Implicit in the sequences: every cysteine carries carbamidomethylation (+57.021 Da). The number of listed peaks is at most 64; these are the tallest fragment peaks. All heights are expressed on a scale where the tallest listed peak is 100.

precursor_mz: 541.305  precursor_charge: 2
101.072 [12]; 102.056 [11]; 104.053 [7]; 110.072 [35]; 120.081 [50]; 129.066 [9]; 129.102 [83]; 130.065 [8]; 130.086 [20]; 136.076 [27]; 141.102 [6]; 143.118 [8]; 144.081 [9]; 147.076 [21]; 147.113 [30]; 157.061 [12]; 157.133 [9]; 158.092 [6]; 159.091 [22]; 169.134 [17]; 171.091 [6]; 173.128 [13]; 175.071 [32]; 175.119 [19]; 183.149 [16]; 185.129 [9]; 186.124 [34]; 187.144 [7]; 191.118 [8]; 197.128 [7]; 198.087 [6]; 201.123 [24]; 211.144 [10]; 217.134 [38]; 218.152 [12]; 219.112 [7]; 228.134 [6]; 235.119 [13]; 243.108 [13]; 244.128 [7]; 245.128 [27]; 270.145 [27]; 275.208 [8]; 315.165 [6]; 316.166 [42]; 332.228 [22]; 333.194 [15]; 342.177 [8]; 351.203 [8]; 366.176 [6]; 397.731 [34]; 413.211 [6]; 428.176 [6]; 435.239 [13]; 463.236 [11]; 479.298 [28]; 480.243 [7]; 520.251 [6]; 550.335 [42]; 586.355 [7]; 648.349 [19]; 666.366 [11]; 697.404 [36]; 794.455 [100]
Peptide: SSLPFAFGKK
Probability: 0.99
Alternative assignments: n/a
Modifications: none | Monoisotopic mass: 1080.5968 Da | Matched intensity: 53% | Bond coverage: 8 of 9 | Protein's organism: Neurospora crassa | Precursor neutral mass: 1080.595 Da
Interpreted peaks: 794.455: y7, 129.102: y1-H2O, 120.081: immonium F, 316.166: int. PFA, 550.335: y5, 697.404: y6, 397.731: y7(2+), 175.071: b2, 147.113: y1, 479.298: y4, 270.145: b3-H2O, 332.228: y3, 147.076: a2, 130.086: y1-NH3, 648.349: int. PFAFGK, 333.194: int. FGK, 157.061: b2-H2O, 463.236: int. PFAF, 275.208: y2

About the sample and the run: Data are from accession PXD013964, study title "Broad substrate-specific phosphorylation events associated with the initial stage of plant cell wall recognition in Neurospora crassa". The analysed material came from Neurospora crassa. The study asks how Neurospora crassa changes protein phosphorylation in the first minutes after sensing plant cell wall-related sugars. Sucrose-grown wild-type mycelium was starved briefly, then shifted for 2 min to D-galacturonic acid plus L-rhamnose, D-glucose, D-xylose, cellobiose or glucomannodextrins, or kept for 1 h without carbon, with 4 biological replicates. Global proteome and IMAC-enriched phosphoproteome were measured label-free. Experimental condition: strain: FGSC 2489; genotype: wild type; medium: Vogel's salts, pre-grown on 2% sucrose; treatment: glucomannodextrins; dose: 2 mM; time: 2 minute. The proteins had been digested by trypsin. The peptides were measured on Q Exactive.